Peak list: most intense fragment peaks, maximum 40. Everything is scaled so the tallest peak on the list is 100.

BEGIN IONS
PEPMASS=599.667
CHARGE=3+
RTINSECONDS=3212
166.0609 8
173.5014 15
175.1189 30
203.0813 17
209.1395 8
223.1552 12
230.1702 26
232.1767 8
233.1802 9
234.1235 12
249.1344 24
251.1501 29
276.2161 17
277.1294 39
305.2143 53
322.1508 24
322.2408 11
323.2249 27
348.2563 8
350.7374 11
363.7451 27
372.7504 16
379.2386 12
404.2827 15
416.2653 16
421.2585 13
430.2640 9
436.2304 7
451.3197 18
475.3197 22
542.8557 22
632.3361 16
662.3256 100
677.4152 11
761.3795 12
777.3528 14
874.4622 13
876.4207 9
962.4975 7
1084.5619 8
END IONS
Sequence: [+304.2071]-VATM[+15.9949]LSLESELQR (prob. 0.90)
Modifications: a TMTpro tag on the N-terminus and oxidation on M4 | Bond coverage: 7 of 12 | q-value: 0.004 | Source protein: Kinesin family member 5A (Kif5a, A0A0G2K0Q2) | Protein's organism: Rattus norvegicus | Stretches of unproven order: T3-S6, S9-E10, L11-Q12
Ions assigned: 175.12 -> y1, 305.21 -> intact tag, 404.28 -> b1, 416.27 -> y3, 475.32 -> b2, 632.34 -> y5, 761.38 -> y6, 874.46 -> y7

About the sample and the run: Sample organism: Rattus norvegicus. Sample details: material: whole brain. Proteins were subjected to digestion with trypsin. How were the spectra acquired? On Orbitrap Fusion, using HCD.